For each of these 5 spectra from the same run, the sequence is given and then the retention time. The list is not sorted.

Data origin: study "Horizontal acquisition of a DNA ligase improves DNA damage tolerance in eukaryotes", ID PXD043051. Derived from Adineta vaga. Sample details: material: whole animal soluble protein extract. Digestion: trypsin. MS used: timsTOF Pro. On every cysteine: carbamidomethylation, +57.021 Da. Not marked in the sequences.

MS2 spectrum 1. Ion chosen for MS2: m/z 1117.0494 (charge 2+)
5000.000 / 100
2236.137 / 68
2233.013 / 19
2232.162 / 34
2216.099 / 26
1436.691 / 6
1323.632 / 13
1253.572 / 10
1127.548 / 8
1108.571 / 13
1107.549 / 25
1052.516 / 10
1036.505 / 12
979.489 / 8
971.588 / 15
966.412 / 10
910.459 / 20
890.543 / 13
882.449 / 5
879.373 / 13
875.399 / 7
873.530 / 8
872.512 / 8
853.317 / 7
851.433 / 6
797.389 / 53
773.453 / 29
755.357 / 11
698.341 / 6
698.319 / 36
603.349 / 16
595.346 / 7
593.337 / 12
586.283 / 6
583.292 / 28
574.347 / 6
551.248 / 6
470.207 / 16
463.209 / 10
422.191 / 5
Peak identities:
y5: 593.337
y7 +EE: 851.433
y8 +Q: 979.489
y9 +G: 1036.505
y10 +A: 1107.549
y12 +DT: 1323.632
y13 +L: 1436.691
y16 2+ +LDV: 882.449
b4: 470.207
b5 +L: 583.292
b6 +D: 698.319
b7 +V: 797.389
b8 +L: 910.459
y19-H2O 2+: 1052.516
Proposed peptides:
  (-17.03)-QVCVLDVLDTAGQEEFSALR	99%
RT: 99.2 min

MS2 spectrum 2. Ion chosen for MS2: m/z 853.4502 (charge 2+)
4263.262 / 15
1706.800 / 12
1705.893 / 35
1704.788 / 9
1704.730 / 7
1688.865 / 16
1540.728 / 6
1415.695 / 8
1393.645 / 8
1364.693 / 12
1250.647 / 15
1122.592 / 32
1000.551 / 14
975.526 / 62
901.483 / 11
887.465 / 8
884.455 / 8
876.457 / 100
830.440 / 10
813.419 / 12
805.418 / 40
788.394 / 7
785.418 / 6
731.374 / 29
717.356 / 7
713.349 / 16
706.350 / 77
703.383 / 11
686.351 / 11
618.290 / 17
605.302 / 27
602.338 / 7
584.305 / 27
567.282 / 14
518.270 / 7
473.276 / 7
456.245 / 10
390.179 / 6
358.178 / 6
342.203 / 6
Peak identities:
y5: 518.270
y6 +S: 605.302
y7 +T: 706.350
y8 +V: 805.418
y9 +A: 876.457
y10 +V: 975.526
y11 +F: 1122.592
y12 +Q: 1250.647
y13 +N: 1364.693
b3 +LDI: 342.203
b4 +N: 456.245
b5 +Q: 584.305
b6 +F: 731.374
b7 +V: 830.440
b8 +A: 901.483
b9 +V: 1000.551
y8-NH3: 788.394
b5-NH3: 567.282
b7-NH3: 813.419
b8-NH3: 884.455
a6: 703.383
precursor: 1705.893
internal-NQF: 390.179
Proposed peptides:
  LDINQFVAVTSSNAAR	99%
RT: 70.4 min

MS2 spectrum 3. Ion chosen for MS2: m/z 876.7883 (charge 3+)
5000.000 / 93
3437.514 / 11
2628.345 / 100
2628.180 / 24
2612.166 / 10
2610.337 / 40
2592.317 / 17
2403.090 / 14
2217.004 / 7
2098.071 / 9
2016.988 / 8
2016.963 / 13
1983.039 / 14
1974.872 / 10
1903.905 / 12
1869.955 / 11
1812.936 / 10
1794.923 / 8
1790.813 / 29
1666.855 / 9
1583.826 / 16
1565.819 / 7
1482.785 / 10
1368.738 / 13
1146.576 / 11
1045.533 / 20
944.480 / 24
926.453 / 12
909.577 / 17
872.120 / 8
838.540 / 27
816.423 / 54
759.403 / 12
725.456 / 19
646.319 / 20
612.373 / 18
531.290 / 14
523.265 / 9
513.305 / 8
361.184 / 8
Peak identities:
y3 +GER: 361.184
y5 +GL: 531.290
y6 +D: 646.319
y7 +L: 759.403
y8 +G: 816.423
y9 +Q: 944.480
y10 +T: 1045.533
y10 2+: 523.265
y11 +T: 1146.576
y18: 1790.813
y19 +L: 1903.905
y20 +L: 2016.988
b5: 513.305
b6 +V: 612.373
b7 +L: 725.456
b8 +L: 838.540
b9 +A: 909.577
b14: 1368.738
b15 +N: 1482.785
b16 +T: 1583.826
b18 +TQ: 1812.936
b19 +G: 1869.955
b20 +L: 1983.039
b21 +D: 2098.071
b16-H2O: 1565.819
b17-H2O: 1666.855
b18-H2O: 1794.923
precursor: 2628.345
Proposed peptides:
  VDKGLVLLAGTDGENTTQGLDGLGER	99%
RT: 69.2 min

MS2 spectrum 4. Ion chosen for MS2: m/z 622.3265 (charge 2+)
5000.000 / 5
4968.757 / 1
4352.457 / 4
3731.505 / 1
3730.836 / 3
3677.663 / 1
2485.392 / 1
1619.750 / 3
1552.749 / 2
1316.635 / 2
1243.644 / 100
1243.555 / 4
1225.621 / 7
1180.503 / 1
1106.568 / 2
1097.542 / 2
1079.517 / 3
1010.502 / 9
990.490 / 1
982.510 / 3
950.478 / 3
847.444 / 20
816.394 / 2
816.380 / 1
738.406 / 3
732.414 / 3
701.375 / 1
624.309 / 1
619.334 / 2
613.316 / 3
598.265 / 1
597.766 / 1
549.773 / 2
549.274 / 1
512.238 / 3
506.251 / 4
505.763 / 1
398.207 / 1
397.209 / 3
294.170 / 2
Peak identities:
y3 +YSK: 397.209
y4 +D: 512.238
y6 +LL: 738.406
y8 +PD: 950.478
y9 +R: 1106.568
b2 +HR: 294.170
b4 +PD: 506.251
b5 +L: 619.334
b6 +L: 732.414
b7 +D: 847.444
b8 +Y: 1010.502
b8 2+: 505.763
b9 +S: 1097.542
b9 2+: 549.274
b9-H2O: 1079.517
a8: 982.510
precursor-H2O 2+: 613.316
precursor: 1243.644
Proposed peptides:
  HRPDLLDYSK	99%
RT: 21.6 min

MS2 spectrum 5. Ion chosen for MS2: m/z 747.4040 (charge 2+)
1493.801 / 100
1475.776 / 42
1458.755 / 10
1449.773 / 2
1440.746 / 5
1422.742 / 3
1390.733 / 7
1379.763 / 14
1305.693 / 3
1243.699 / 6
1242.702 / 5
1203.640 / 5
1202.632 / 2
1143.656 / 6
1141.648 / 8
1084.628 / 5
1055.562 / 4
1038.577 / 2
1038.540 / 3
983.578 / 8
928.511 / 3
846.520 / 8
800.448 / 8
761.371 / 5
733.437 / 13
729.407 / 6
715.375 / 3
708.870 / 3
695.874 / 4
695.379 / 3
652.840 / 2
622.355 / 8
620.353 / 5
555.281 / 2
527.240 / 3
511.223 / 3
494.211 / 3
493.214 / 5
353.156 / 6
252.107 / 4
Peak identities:
y5: 620.353
y6 +L: 733.437
y7 +I: 846.520
y8 +H: 983.578
y9 +T: 1084.628
y10 +G: 1141.648
y11 +T: 1242.702
y12 +H: 1379.763
b2 +NH: 252.107
b3 +T: 353.156
b5 +GT: 511.223
b7 +HI: 761.371
b5-H2O: 493.214
precursor: 1493.801
y11 isotope: 1243.699
Proposed peptides:
  NHTGTHILNFALR	99%
RT: 38.6 min